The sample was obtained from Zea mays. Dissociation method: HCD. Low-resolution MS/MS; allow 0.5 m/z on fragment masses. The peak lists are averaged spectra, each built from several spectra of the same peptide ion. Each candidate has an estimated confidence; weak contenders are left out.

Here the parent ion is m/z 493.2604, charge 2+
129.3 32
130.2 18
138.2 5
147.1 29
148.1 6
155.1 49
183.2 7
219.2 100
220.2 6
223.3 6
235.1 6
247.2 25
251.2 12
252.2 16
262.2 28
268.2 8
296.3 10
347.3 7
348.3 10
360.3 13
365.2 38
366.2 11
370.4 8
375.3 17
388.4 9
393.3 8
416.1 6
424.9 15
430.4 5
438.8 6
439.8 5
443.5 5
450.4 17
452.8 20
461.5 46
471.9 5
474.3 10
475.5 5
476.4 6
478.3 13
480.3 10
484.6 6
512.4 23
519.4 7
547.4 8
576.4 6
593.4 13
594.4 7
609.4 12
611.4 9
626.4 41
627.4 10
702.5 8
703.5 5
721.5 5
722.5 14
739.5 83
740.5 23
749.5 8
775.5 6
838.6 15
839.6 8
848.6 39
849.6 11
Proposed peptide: M(ox)VINHLDK
Certainty: 99%
Close rivals: nothing close
Modifications: oxidation on M1; Elemental formula: C42H72N12O13S; Theoretical neutral mass: 984.5063 Da; Backbone bonds with an ion: 7 of 7; Order not shown by the fragments: none
Peaks accounted for:
129.3 32 y1-H2O
130.2 18 ?
138.2 5 ?
147.1 29 y1
148.1 6 ?
155.1 49 ?
183.2 7 ?
219.2 100 a2
220.2 6 ?
223.3 6 ?
235.1 6 ?
247.2 25 b2
251.2 12 ?
252.2 16 ?
262.2 28 y2
268.2 8 ?
296.3 10 ?
347.3 7 ?
348.3 10 ?
360.3 13 b3
365.2 38 ?
366.2 11 ?
370.4 8 y6^2
375.3 17 y3
388.4 9 ?
393.3 8 ?
416.1 6 ?
424.9 15 ?
430.4 5 ?
438.8 6 ?
439.8 5 ?
443.5 5 ?
450.4 17 ?
452.8 20 ?
461.5 46 ?
471.9 5 ?
474.3 10 b4
475.5 5 ?
476.4 6 ?
478.3 13 ?
480.3 10 ?
484.6 6 ?
512.4 23 y4
519.4 7 ?
547.4 8 ?
576.4 6 ?
593.4 13 b5-H2O
594.4 7 ?
609.4 12 y5-NH3
611.4 9 b5
626.4 41 y5
627.4 10 y5 isotope
702.5 8 ?
703.5 5 ?
721.5 5 y6-H2O
722.5 14 ?
739.5 83 y6
740.5 23 y6 isotope
749.5 8 ?
775.5 6 ?
838.6 15 y7
839.6 8 ?
848.6 39 ?
849.6 11 ?